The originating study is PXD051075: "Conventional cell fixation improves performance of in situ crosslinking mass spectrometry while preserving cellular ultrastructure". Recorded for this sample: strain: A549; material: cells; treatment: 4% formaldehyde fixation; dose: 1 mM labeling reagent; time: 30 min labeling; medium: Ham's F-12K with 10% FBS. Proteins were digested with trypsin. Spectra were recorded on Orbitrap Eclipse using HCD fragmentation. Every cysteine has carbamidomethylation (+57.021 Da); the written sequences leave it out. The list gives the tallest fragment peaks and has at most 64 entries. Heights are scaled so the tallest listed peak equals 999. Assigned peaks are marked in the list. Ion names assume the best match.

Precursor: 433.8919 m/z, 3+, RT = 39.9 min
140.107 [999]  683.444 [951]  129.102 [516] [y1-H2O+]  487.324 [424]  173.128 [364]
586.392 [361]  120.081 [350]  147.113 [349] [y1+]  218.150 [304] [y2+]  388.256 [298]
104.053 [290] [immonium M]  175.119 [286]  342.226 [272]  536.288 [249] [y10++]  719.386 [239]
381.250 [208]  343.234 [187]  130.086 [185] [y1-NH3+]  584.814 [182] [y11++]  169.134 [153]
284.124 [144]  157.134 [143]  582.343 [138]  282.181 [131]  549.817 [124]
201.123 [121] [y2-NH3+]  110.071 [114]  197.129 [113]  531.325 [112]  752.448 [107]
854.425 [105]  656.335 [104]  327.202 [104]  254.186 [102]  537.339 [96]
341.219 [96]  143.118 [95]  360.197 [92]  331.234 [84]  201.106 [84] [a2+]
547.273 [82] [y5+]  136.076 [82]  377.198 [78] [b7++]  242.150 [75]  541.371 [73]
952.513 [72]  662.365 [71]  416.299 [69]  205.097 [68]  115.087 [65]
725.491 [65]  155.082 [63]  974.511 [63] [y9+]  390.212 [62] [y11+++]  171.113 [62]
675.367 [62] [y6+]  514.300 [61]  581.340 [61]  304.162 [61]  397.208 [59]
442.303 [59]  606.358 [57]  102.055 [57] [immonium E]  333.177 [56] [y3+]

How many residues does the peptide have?
Number of residues: 12.

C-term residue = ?
Lysine, K.

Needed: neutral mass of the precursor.
(m/z − 1.00728) × 3 = 1298.654 Da.

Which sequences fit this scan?
MPPGEIKVDDAK [0.99]